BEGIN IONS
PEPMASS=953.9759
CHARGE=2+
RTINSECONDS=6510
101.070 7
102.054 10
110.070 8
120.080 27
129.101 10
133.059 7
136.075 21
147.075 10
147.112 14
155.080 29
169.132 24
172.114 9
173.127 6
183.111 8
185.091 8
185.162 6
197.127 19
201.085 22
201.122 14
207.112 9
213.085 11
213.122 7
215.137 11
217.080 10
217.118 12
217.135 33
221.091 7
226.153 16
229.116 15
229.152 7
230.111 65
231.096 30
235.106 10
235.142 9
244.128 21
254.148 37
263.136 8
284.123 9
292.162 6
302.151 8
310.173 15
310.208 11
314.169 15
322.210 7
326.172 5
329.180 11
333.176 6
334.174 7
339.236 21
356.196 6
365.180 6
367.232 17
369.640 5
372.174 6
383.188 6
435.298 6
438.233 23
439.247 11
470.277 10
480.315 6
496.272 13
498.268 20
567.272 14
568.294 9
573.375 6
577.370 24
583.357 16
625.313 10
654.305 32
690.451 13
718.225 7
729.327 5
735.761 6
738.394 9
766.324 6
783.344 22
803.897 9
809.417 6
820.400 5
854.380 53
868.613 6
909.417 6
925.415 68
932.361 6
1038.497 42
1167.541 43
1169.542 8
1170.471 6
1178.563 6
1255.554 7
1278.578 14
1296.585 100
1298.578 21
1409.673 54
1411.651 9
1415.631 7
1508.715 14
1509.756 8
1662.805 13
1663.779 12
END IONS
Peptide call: MLGPVIEEIAAESEGAYK - 0.99
Mods: none
Chemical formula: C84H135N19O29S
Mass error: -1.1 ppm
Intensity explained: 49%
Cleavages seen: 14 of 17
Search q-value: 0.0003
Source protein: Thioredoxin (trxA, A0ABX6J4H9)
Position in protein: 35-52
Species: Blautia producta
Peak labels: y12 = 1296.585; y9 = 925.415; y13 = 1409.673; y8 = 854.380; y11 = 1167.541; y10 = 1038.497; internal GPV = 254.148; a2 = 217.135; y6 = 654.305; y4 = 438.233; y7 = 783.344; immonium Y = 136.075; b5 = 498.268; internal LGPV = 367.232; y2 = 310.173; internal EIA = 314.169; y12-H2O = 1278.578; y1 = 147.112; b15-H2O = 1508.715; y5 = 567.272; y16 = 1662.805; internal PVI = 310.208; internal PVIE = 439.247; y1-H2O = 129.101; immonium E = 102.054; a5 = 470.277; internal PVIEE = 568.294; b3 = 302.151; internal IEE = 372.174; y7-NH3 = 766.324; y2-H2O = 292.162

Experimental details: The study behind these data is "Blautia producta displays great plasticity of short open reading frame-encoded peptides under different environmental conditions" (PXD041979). The sample originates from Blautia producta ATCC 27340 = DSM 2950. The sample: strain: DSM 2950; genome: CP039126; material: cells; time: exponential phase; medium: YCFA; extract: low-molecular-weight fraction, basic depletion (ACN/TEAB). Peptides were generated by digestion with trypsin. Fragmentation was done with HCD.